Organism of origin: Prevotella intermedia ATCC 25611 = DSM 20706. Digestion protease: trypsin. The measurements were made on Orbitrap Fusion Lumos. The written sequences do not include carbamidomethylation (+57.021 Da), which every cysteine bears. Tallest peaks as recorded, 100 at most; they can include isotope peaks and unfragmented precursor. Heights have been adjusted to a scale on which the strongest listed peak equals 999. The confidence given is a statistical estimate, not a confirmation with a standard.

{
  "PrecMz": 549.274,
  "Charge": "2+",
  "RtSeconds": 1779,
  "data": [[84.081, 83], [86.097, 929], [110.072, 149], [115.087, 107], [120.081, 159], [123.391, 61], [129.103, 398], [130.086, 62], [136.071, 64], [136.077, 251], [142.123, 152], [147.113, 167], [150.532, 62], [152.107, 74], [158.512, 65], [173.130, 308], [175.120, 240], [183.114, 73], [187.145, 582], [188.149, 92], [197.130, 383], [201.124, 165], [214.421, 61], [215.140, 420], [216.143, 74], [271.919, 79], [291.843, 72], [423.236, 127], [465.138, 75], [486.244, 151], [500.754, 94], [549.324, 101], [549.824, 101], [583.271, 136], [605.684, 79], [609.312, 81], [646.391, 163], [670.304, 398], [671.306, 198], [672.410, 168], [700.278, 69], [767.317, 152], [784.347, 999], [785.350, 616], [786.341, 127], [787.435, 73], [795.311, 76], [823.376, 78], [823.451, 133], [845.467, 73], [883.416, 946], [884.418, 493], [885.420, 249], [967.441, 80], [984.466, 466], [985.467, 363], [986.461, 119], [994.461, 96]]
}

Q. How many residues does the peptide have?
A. Peptide length = 9 residues.

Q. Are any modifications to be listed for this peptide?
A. None.

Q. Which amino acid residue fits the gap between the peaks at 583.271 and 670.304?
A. It works out to 87.033, which fits serine (S) (residue mass 87.032).

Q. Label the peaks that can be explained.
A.
mz,ion
86.097,Imm-L/I
120.081,Imm-F
173.130,int. TV-CO
175.120,y1
183.114,int. TV-H2O
187.145,a2
188.149,a2 isotope
197.130,b2-H2O
201.124,int. TV
215.140,b2
216.143,b2 isotope
423.236,y3
583.271,y4
670.304,y5
671.306,y5 isotope
767.317,y6-NH3
784.347,y6
785.350,y6 isotope
883.416,y7
884.418,y7 isotope
885.420,y7 2nd isotope
967.441,y8-NH3
984.466,y8
985.467,y8 isotope

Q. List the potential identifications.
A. {"ITVNSCTFR": "99%"}

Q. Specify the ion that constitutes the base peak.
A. Peak at m/z 784.347, assigned y6: the last 6 residues (NSCTFR), charge 1+.

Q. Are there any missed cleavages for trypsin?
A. None present.